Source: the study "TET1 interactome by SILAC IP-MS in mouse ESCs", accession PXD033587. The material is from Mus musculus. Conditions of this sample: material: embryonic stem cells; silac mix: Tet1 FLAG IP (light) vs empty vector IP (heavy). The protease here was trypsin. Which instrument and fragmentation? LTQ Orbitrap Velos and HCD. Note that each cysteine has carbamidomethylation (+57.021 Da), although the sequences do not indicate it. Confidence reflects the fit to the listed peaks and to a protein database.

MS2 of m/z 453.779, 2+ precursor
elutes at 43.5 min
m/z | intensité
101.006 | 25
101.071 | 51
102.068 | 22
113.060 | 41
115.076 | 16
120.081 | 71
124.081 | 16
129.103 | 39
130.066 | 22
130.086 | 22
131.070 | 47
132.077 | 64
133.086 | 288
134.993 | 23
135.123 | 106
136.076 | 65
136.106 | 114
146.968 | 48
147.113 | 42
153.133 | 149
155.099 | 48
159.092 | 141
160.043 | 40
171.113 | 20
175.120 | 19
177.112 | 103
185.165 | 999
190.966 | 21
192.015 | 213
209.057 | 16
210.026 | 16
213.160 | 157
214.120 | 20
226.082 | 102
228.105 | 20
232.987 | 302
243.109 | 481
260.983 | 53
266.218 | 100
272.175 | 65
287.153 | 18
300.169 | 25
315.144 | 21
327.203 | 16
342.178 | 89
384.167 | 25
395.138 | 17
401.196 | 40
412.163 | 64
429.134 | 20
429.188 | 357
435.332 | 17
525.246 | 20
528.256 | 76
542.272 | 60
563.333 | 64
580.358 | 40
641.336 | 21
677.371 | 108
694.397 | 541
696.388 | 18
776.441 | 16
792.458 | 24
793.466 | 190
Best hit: LVNQWIK[Label:13C(6)] (confidence 99%)
Chemical formula: C37[13C]6H69N11O10 | Matched intensity: 66% | Source protein: DNA mismatch repair protein Msh2 (Msh2, P43247) | Residues: 341-347
Matched peaks:
153.133: y1+ +K[Label:13C(6)]
266.218: y2+ +I
580.358: y4+ +QW
694.397: y5+ +N
793.466: y6+ +V
213.160: b2+ +LV
327.203: b3+ +N
641.336: b5+ +QW
135.123: y1-H2O+
136.106: y1-NH3+
563.333: y4-NH3+
677.371: y5-NH3+
776.441: y6-NH3+
185.165: a2+
214.120: internal-VN
243.109: internal-NQ
272.175: internal-WI-CO
300.169: internal-WI
315.144: internal-QW
342.178: internal-VNQ
429.188: internal-NQW
528.256: internal-VNQW
542.272: internal-NQWI
101.071: Q immonium
159.092: W immonium